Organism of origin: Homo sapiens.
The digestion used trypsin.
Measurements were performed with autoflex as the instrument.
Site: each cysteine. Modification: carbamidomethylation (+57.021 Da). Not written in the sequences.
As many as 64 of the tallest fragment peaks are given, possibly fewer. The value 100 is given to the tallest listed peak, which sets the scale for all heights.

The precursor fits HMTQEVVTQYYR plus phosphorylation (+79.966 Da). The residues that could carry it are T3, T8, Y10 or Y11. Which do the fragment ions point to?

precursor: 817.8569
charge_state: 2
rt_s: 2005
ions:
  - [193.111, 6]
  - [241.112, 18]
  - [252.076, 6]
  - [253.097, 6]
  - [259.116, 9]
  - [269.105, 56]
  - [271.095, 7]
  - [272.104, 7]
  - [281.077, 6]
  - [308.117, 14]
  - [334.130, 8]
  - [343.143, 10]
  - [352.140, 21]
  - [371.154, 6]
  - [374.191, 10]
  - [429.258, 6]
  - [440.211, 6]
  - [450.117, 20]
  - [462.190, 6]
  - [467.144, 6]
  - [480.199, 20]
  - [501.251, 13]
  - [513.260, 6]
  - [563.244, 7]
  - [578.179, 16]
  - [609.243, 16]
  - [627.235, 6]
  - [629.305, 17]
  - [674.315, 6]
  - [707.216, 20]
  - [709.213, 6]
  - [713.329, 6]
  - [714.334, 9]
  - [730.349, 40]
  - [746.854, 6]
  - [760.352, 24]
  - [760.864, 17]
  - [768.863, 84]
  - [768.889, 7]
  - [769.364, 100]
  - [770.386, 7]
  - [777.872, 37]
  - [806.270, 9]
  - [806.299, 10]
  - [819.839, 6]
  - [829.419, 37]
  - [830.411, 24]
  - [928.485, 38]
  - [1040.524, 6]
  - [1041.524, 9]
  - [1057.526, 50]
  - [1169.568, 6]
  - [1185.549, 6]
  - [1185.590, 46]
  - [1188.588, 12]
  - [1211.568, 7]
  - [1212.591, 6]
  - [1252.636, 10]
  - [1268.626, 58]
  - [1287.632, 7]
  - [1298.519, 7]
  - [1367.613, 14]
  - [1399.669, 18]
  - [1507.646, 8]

Evidence: y5 at 730.349, y8 at 1057.526 and y9 at 1185.590. Fits T3. Does not fit T8. On the basis of y5 at 730.349, y8 at 1057.526 and y9 at 1185.590, the site that fits is T3, not Y10. Placement on T3 fits y5 at 730.349, y8 at 1057.526 and y9 at 1185.590; placement on Y11 does not. T3 is the site: HMT(+79.97)QEVVTQYYR.

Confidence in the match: 0.99
Labelled peaks:
241.112	a2
269.105	b2
352.140	b3-H3PO4
450.117	b3
480.199	b4-H3PO4
501.251	y3
578.179	b4
609.243	b5-H3PO4
629.305	y4
707.216	b5
713.329	y5-NH3
730.349	y5
768.863	prec-H3PO4^2+
769.364	prec-H3PO4^2+ M+1
806.299	b6
829.419	y6
928.485	y7
1040.524	y8-NH3
1057.526	y8
1185.590	y9
1268.626	y10-H3PO4
1399.669	y11-H3PO4